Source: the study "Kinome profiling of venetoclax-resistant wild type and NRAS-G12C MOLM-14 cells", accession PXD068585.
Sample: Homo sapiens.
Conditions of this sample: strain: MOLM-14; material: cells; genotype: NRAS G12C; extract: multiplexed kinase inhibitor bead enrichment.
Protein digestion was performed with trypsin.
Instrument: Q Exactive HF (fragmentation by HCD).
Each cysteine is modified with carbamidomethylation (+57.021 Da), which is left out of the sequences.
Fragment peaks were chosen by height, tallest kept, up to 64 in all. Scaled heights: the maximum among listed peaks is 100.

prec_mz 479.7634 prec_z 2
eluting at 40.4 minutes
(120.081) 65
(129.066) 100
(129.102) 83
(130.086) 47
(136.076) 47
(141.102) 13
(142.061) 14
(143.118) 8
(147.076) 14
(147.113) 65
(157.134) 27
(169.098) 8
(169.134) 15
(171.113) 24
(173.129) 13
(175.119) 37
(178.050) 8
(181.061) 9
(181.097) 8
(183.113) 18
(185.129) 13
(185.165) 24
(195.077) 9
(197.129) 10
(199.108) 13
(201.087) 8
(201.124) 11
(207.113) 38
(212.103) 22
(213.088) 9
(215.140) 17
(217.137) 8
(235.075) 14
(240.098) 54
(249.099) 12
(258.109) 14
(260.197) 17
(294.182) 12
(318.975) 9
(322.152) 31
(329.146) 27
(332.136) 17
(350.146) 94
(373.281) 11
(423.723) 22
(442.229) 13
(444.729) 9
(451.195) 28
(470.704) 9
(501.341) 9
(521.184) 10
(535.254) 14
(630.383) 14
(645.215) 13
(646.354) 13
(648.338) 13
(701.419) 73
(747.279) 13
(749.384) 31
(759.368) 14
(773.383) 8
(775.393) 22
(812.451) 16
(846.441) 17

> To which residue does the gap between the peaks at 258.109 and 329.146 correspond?
They sit 71.037 apart, and that matches alanine (A) (residue mass 71.037).

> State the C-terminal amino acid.
K, lysine.

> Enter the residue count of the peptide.
Number of residues: 8.

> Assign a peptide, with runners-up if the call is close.
1. EQAEIQIK | 0.95

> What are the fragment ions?
147.11 -> y1, 260.20 -> y2, 501.34 -> y4, 630.38 -> y5, 701.42 -> y6, 258.11 -> b2, 329.15 -> b3, 129.10 -> y1-H2O, 130.09 -> y1-NH3, 812.45 -> y7-NH3, 240.10 -> b2-H2O, 442.23 -> internal-QAEI

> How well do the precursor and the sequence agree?
The m/z calculates to 479.7638, so the error is -0.9 ppm.

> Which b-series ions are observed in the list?
b2 and b3.